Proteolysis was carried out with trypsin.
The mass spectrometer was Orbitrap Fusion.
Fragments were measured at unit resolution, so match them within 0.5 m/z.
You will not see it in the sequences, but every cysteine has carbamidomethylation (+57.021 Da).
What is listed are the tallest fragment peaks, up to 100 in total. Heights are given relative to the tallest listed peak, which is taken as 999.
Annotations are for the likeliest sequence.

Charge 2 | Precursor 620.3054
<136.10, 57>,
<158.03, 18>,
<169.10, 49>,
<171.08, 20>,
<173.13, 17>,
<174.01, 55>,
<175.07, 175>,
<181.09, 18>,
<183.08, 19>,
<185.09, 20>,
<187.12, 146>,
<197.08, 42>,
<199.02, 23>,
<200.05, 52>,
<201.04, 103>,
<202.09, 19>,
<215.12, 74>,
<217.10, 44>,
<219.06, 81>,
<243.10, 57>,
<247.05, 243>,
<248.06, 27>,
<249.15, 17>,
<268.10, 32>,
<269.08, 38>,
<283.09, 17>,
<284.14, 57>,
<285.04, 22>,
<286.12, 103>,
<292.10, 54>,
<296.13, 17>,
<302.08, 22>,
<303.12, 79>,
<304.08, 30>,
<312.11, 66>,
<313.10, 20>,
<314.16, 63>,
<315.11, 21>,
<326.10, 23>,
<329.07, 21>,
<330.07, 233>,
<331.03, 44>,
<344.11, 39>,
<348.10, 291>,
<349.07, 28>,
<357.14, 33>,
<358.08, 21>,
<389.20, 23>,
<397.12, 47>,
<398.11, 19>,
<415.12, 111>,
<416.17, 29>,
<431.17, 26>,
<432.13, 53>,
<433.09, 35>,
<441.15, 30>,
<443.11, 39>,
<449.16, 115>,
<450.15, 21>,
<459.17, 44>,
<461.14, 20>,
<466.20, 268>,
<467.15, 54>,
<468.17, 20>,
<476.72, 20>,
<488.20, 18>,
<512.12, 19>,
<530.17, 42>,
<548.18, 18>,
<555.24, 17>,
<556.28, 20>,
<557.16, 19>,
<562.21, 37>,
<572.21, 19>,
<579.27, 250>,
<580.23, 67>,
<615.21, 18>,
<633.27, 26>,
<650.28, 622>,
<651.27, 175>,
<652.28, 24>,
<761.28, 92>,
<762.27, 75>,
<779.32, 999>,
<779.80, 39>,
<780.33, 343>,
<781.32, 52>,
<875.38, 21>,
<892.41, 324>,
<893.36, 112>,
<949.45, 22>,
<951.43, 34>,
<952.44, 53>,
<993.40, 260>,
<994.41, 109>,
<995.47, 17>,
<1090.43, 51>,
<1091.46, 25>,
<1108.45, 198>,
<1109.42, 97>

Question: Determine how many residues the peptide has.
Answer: Length: 10 residues.

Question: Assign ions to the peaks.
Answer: 175.07: y1, 303.12: y2, 466.20: y3, 579.27: y4, 650.28: y5, 779.32: y6, 892.41: y7, 993.40: y8, 1108.45: y9, 247.05: b2, 348.10: b3, 461.14: b4, 286.12: y2-NH3, 449.16: y3-NH3, 761.28: y6-H2O, 875.38: y7-NH3, 1090.43: y9-H2O, 330.07: b3-H2O, 443.11: b4-H2O, 572.21: b5-H2O, 219.06: a2, 136.10: Y immonium, 450.15: y3-NH3 M+1, 467.15: y3 M+1, 580.23: y4 M+1, 651.27: y5 M+1, 893.36: y7 M+1, 994.41: y8 M+1, 1109.42: y9 M+1

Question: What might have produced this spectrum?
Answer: MDTLEAIYQR (very high, 99%)

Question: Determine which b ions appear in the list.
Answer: b2, b3 and b4.

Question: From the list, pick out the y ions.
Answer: y1, y2, y3, y4, y5, y6, y7, y8 and y9.

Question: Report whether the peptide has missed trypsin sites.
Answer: None present.